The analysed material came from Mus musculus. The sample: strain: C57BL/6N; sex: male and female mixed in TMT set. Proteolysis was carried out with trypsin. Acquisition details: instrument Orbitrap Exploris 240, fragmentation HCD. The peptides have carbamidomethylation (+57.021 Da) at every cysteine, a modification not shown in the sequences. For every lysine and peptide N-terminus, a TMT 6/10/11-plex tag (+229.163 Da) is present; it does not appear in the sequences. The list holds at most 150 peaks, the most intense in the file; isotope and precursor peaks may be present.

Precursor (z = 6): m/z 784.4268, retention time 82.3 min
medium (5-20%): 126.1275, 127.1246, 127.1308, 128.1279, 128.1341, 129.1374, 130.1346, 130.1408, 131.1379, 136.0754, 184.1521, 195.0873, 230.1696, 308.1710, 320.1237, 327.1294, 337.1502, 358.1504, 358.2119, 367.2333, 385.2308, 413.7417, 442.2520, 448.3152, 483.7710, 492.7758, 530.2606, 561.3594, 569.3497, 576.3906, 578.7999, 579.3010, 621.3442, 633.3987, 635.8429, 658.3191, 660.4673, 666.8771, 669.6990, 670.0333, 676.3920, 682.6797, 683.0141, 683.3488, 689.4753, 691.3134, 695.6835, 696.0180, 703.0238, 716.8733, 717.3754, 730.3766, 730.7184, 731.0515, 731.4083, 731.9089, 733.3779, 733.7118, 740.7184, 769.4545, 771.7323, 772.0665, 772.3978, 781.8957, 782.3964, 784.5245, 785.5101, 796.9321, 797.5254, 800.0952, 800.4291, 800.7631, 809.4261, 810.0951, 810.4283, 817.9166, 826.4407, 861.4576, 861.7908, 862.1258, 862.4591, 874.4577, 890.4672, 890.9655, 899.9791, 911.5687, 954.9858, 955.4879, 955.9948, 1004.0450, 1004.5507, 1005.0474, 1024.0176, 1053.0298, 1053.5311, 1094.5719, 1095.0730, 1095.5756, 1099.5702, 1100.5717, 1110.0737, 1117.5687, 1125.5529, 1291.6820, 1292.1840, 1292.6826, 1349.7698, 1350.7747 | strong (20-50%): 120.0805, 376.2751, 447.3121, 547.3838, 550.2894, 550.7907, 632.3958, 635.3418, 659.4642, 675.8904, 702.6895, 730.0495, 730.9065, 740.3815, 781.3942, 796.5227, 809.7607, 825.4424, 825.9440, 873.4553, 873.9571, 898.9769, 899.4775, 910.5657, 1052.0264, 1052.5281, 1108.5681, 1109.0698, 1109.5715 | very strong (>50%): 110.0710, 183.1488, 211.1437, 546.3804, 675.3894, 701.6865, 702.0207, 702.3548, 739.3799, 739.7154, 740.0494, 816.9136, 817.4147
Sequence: AFIAHGGTN(+0.98)GIYEAIYHGIPIVGIPLFGDQPDNINHIVAK
Match probability: 99%
Not ruled out: n/a
Chemical formula: C213[13C]8H336N52[15N]2O59
Matched intensity: 92%
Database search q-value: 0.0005
Taxon: Mus musculus
Measured neutral mass: 4700.517 Da
Labelled peaks:
y1 +K 376.2751
y2 +A 447.3121
y3 +V 546.3804
y4 +I 659.4642
y5 +H 796.5227
y6 +N 910.5657
y8^2+ +NI 569.3497
y10 +PD 1349.7698
y10^2+ 675.3894
y12^2+ +DQ 796.9321
y13^2+ +G 825.4424
y14^2+ +F 898.9769
y16^2+ +PL 1004.0450
y16^3+ 669.6990
b3 +AFI 561.3594
b4 +A 632.3958
b5 +H 769.4545
b5^2+ 385.2308
b6^2+ +G 413.7417
b7^2+ +G 442.2520
b8^2+ +T 492.7758
b9 +N(+0.98) 1099.5702
b9^2+ 550.2894
b10^2+ +G 578.7999
b11^2+ +I 635.3418
b12^2+ +Y 716.8733
b13^2+ +E 781.3942
b14^2+ +A 816.9136
b15^2+ +I 873.4553
b16^2+ +Y 954.9858
b17^3+ +H 682.6797
b18^2+ +G 1052.0264
b18^3+ 701.6865
b19^2+ +I 1108.5681
b19^3+ 739.3799
b20^3+ +P 771.7323
b21^3+ +I 809.4261
b23^2+ +VG 1291.6820
b23^3+ 861.4576
y10-17^2+ 666.8771
y11-17^2+ 730.9065
y14-17^2+ 890.4672
b8-18^2+ 483.7710
internal IP-28 183.1488
internal HG 195.0873
internal IP 211.1437
internal HGI 308.1710
internal FGD 320.1237
internal PDN 327.1294
internal YHG 358.1504
internal PLF 358.2119
internal PIVG 367.2333
internal PLFGD 530.2606
internal PLFGDQ 658.3191
internal PDNINH 691.3134
immonium H 110.0710
immonium F 120.0805
immonium Y 136.0754
tag ion 230.1696
tag reporter 126.1275
tag reporter 127.1246
tag reporter 127.1308
tag reporter 128.1279
tag reporter 128.1341
tag reporter 129.1374
tag reporter 130.1346
tag reporter 130.1408
tag reporter 131.1379
internal IP-28 isotope 184.1521
y2 isotope 448.3152
y3 isotope 547.3838
b9^2+ isotope 550.7907
b10^2+ isotope 579.3010
b4 isotope 633.3987
b11^2+ isotope 635.8429
y4 isotope 660.4673
y16^3+ isotope 670.0333
y10^2+ isotope 675.8904
y10^2+ 2nd isotope 676.3920
b17^3+ isotope 683.0141
b17^3+ 2nd isotope 683.3488
b18^3+ isotope 702.0207
b18^3+ 2nd isotope 702.3548
b18^3+ 3rd isotope 702.6895
b12^2+ isotope 717.3754
y11-17^2+ isotope 731.4083
y11-17^2+ 2nd isotope 731.9089
b19^3+ isotope 739.7154
b19^3+ 2nd isotope 740.0494
b19^3+ 3rd isotope 740.3815
b20^3+ isotope 772.0665
b20^3+ 2nd isotope 772.3978
b13^2+ isotope 781.8957
b13^2+ 2nd isotope 782.3964
y5 isotope 797.5254
b21^3+ isotope 809.7607
b21^3+ 2nd isotope 810.0951
b21^3+ 3rd isotope 810.4283
b14^2+ isotope 817.4147
b14^2+ 2nd isotope 817.9166
y13^2+ isotope 825.9440
y13^2+ 2nd isotope 826.4407
b23^3+ isotope 861.7908
b23^3+ 2nd isotope 862.1258
b23^3+ 3rd isotope 862.4591
b15^2+ isotope 873.9571
b15^2+ 2nd isotope 874.4577
y14-17^2+ isotope 890.9655
y14^2+ isotope 899.4775
y14^2+ 2nd isotope 899.9791
y6 isotope 911.5687
b16^2+ isotope 955.4879
b16^2+ 2nd isotope 955.9948
y16^2+ isotope 1004.5507
y16^2+ 2nd isotope 1005.0474
b18^2+ isotope 1052.5281
b18^2+ 2nd isotope 1053.0298
b18^2+ 3rd isotope 1053.5311
b9 isotope 1100.5717
b19^2+ isotope 1109.0698
b19^2+ 2nd isotope 1109.5715
b19^2+ 3rd isotope 1110.0737
b23^2+ isotope 1292.1840
b23^2+ 2nd isotope 1292.6826
y10 isotope 1350.7747